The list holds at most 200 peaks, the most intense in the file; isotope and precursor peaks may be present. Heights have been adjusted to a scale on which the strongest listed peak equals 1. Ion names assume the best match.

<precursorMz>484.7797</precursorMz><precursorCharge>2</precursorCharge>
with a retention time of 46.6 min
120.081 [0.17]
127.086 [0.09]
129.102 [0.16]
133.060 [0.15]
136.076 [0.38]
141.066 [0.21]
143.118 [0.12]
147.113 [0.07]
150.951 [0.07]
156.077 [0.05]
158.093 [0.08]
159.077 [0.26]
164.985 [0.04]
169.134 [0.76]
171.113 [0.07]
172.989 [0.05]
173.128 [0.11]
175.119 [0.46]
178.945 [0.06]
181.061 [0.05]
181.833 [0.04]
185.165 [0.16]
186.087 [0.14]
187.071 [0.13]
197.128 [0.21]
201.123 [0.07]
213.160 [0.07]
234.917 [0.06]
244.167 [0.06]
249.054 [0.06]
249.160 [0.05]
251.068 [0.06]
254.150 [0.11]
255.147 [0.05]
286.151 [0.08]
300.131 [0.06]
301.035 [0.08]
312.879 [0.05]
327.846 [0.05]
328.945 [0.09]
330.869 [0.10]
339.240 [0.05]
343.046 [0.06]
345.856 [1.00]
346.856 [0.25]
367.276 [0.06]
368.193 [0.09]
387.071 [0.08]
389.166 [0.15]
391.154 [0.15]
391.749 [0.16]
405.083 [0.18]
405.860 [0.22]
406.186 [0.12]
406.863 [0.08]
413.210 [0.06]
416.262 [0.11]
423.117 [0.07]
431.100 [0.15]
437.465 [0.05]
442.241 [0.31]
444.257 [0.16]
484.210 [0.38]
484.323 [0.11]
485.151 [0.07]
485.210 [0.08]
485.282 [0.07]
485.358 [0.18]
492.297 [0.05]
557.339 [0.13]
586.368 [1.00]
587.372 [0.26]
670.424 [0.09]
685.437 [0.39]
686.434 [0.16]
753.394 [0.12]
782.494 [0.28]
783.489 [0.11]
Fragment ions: 175.119 [y1], 416.262 [y3], 586.368 [y5], 685.437 [y6], 782.494 [y7], 391.749 [y7++], 187.071 [b2], 158.093 [y1-NH3], 286.151 [y2-NH3], 159.077 [a2], 254.150 [int. PVG], 587.372 [y5 M+1], 686.434 [y6 M+1]
Candidates, best first:
#1 GEPVGLLQR	high
Mods: none; Chemical formula: C42H73N13O13; Error: -0.2 ppm; Share of listed intensity explained: 28%

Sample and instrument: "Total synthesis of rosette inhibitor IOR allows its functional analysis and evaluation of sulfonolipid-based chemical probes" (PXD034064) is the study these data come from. Digestion: trypsin.